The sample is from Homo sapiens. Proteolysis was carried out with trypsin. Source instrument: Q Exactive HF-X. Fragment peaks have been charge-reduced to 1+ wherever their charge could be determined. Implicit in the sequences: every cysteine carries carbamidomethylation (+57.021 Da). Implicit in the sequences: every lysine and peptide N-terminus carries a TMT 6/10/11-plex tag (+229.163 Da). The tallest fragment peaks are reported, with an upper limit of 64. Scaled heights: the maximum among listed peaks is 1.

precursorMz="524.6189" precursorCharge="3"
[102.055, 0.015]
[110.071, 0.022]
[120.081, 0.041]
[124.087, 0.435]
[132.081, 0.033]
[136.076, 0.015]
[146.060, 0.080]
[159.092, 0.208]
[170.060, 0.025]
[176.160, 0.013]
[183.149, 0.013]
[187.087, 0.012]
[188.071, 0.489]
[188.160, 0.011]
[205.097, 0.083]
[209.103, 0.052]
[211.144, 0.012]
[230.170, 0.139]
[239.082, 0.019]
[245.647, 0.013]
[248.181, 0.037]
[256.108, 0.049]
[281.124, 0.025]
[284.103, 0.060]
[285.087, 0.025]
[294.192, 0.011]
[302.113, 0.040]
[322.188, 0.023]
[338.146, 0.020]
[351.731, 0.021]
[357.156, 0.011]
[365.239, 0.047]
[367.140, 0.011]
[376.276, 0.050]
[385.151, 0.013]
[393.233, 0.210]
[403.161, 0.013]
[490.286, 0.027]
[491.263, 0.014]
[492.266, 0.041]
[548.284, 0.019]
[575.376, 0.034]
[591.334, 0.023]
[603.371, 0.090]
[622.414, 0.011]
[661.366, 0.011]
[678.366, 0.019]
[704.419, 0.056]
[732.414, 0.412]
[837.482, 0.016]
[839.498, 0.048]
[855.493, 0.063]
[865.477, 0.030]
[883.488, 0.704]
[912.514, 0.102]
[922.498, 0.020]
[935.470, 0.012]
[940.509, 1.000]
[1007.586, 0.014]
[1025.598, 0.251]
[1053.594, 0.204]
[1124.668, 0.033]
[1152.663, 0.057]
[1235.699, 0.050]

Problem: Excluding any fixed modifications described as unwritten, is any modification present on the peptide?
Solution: No modifications to list.

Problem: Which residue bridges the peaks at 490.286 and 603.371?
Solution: For a gap of 113.085, the match is leucine or isoleucine (L/I), with residue mass 113.084.

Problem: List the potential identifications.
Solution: YPIEHGIITNW - 0.99

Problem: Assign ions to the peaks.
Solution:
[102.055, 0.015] immonium E
[110.071, 0.022] immonium H
[120.081, 0.041] none
[124.087, 0.435] none
[132.081, 0.033] none
[136.076, 0.015] immonium Y
[146.060, 0.080] none
[159.092, 0.208] immonium W
[170.060, 0.025] none
[176.160, 0.013] none
[183.149, 0.013] none
[187.087, 0.012] y1-H2O+
[188.071, 0.489] none
[188.160, 0.011] none
[205.097, 0.083] y1+
[209.103, 0.052] none
[211.144, 0.012] none
[230.170, 0.139] intact tag
[239.082, 0.019] none
[245.647, 0.013] none
[248.181, 0.037] none
[256.108, 0.049] none
[281.124, 0.025] none
[284.103, 0.060] none
[285.087, 0.025] none
[294.192, 0.011] none
[302.113, 0.040] y2-NH3+
[322.188, 0.023] none
[338.146, 0.020] none
[351.731, 0.021] none
[357.156, 0.011] none
[365.239, 0.047] a1+
[367.140, 0.011] none
[376.276, 0.050] none
[385.151, 0.013] none
[393.233, 0.210] b1+
[403.161, 0.013] y3-NH3+
[490.286, 0.027] b2+
[491.263, 0.014] none
[492.266, 0.041] none
[548.284, 0.019] none
[575.376, 0.034] a3+
[591.334, 0.023] none
[603.371, 0.090] b3+
[622.414, 0.011] none
[661.366, 0.011] none
[678.366, 0.019] none
[704.419, 0.056] a4+
[732.414, 0.412] b4+
[837.482, 0.016] none
[839.498, 0.048] none
[855.493, 0.063] none
[865.477, 0.030] none
[883.488, 0.704] none
[912.514, 0.102] none
[922.498, 0.020] none
[935.470, 0.012] none
[940.509, 1.000] none
[1007.586, 0.014] none
[1025.598, 0.251] none
[1053.594, 0.204] none
[1124.668, 0.033] a8+
[1152.663, 0.057] b8+
[1235.699, 0.050] b9-H2O+

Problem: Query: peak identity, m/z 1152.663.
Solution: m/z 1152.663 = b8+; the first 8 residues (YPIEHGII), charge 1+.

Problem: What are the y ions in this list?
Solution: y1.